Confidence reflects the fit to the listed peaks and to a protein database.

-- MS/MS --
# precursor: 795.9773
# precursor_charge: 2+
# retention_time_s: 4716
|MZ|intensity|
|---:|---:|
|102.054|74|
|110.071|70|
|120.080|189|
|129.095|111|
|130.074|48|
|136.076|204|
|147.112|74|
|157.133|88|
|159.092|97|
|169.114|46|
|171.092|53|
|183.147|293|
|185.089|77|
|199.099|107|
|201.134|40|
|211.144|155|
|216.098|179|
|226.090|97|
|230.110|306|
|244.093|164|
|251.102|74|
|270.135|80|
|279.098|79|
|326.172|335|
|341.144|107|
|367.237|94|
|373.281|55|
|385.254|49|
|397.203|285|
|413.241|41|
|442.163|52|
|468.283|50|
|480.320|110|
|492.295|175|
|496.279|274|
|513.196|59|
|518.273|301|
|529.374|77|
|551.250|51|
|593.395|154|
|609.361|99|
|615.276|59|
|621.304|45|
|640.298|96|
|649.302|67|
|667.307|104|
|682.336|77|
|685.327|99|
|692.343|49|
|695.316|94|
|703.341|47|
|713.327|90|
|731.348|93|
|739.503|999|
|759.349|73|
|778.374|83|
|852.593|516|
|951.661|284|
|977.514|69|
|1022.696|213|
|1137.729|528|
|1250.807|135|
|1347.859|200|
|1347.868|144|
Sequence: NEPLDAVIPIGVLIK - 0.99
Molecular formula: C74H127N17O21; Calculated mass: 1589.9392 Da; Error: +0.5 ppm; Share of listed intensity explained: 49%; Order taken from the database: N1-E2, P9-I10, G11-V12
Fragment matches: immonium E = 102.054 | y1 = 147.112 | a2 = 216.098 | b2 = 244.093 | internal-PLD = 326.172 | b3 = 341.144 | y3 = 373.281 | internal-PIGVL = 480.320 | internal-PLDAV = 496.279 | y5 = 529.374 | b5-H2O = 551.250 | internal-PLDAVI = 609.361 | b6 = 640.298 | y7 = 739.503 | y8 = 852.593 | y9 = 951.661 | y10 = 1022.696 | y11 = 1137.729 | y12 = 1250.807 | y13 = 1347.859

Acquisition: The protease used was trypsin.